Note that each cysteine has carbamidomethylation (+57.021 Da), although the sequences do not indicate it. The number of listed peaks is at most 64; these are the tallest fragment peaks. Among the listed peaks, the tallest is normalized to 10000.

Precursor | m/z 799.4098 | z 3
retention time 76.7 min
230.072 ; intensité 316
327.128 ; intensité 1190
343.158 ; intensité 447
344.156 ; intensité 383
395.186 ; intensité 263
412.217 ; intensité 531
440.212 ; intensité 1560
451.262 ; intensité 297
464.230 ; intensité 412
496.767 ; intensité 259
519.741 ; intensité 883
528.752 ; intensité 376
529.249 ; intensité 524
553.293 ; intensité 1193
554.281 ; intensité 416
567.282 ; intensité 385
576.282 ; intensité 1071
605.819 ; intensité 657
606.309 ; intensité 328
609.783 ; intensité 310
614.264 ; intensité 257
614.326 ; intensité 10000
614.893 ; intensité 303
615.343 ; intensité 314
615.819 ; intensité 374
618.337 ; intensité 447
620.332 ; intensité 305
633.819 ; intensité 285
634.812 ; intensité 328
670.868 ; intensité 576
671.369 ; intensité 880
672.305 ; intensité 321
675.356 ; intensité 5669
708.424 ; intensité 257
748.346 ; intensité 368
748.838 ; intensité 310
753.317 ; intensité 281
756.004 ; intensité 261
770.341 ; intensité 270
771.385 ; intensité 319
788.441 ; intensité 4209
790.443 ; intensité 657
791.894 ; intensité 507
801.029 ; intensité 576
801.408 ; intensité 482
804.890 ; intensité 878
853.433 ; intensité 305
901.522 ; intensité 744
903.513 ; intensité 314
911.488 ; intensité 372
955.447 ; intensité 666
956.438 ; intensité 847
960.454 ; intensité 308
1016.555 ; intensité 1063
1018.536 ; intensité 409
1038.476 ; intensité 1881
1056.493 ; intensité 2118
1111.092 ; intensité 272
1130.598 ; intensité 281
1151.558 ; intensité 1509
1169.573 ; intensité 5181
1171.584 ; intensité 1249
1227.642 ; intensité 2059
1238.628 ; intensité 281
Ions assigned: y5 at 618.34 | y6 at 675.36 | y7 at 788.44 | y8 at 901.52 | y8++ at 451.26 | y9 at 1016.56 | y10 at 1130.60 | y11 at 1227.64 | y11++ at 614.33 | y12++ at 670.87 | b9 at 955.45 | b10 at 1056.49 | b10++ at 528.75 | b11 at 1169.57 | b12++ at 633.82 | b14++ at 748.35 | b15++ at 804.89 | y11-NH3++ at 605.82 | b10-H2O at 1038.48 | b10-H2O++ at 519.74 | b11-H2O at 1151.56 | b11-H2O++ at 576.28 | internal-PND at 327.13 | internal-NDL at 343.16 | internal-IPND at 440.21 | internal-PNDLI at 553.29 | y12++ isotope at 671.37
Peptide call: SAQTTSHELTIPNDLIGCIIGR
Est. probability: 0.90
Other candidates: n/a
Modifications: only the fixed ones; Precursor mass error: -3.7 ppm; Intensity explained: 76%; Backbone bonds with an ion: 9 of 21; Species: Homo sapiens; Precursor neutral mass: 2395.208 Da; Specificity: one end was not made by the enzyme

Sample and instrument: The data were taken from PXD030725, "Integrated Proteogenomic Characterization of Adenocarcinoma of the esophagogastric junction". In terms of species, the sample is from Homo sapiens. Experimental condition: material: esophagogastric junction tissue. The proteins were cleaved with trypsin. The instrument was autoflex.